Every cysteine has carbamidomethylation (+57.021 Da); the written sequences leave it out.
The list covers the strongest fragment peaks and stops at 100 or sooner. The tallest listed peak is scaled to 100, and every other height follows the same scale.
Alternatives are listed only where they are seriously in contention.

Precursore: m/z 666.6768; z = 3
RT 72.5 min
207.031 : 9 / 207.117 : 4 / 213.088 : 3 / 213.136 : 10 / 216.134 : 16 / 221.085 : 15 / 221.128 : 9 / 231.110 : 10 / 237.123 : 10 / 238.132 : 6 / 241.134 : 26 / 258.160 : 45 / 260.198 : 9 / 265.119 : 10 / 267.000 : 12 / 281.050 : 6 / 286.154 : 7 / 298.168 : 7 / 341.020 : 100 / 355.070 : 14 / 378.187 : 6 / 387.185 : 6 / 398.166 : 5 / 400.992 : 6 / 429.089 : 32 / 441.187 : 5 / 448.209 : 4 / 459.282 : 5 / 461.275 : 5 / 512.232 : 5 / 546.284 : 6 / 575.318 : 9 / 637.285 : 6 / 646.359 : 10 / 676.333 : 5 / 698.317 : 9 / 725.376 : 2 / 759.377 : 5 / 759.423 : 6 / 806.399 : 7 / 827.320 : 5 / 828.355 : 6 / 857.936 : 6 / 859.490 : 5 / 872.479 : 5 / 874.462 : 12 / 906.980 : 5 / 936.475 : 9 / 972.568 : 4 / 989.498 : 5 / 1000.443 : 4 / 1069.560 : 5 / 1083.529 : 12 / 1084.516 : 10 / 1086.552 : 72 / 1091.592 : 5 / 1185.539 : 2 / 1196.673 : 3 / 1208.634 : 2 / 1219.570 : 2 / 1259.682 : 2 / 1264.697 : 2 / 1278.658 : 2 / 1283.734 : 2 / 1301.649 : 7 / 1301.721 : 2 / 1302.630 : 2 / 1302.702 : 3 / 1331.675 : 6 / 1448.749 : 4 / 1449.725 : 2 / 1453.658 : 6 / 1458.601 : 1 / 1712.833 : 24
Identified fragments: 258.160 -> a2; 260.198 -> y2; 286.154 -> b2; 512.232 -> internal PDIDA; 575.318 -> y4; 646.359 -> y5; 698.317 -> internal PDIDAW; 806.399 -> y13^2+; 874.462 -> y7; 989.498 -> y8; 1086.552 -> y9; 1301.649 -> y11; 1448.749 -> y12; 1712.833 -> y14
Matches: {"WVTYFSKPDIDAWELK": "fairly confident, 90%"}
PTMs: none
Elemental formula: C97H136N20O26
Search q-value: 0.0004
Observed mass: 1997.009 Da
Order not shown by the fragments: W1-V2, S6-K7, I10-D11, W13-E14, L15-K16

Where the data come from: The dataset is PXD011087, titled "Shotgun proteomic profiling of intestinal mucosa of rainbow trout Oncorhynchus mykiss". Species: Oncorhynchus mykiss. Rainbow trout were bath-exposed to Yersinia ruckeri biotype 1 (CSF007-82) or biotype 2 (A7959-11), or mock-exposed to sterile broth, and the posterior intestinal mucosa was sampled to profile proteome changes. Pools of three fish form three biological replicates per group; these runs are the information-dependent acquisition runs at 3 days post exposure. Sample details: material: posterior intestinal mucosa; treatment: mock exposure (sterile tryptic soya broth); time: 3 days post exposure; extract: FASP tryptic digest. The enzyme used for digestion was trypsin. MS used: TripleTOF 5600.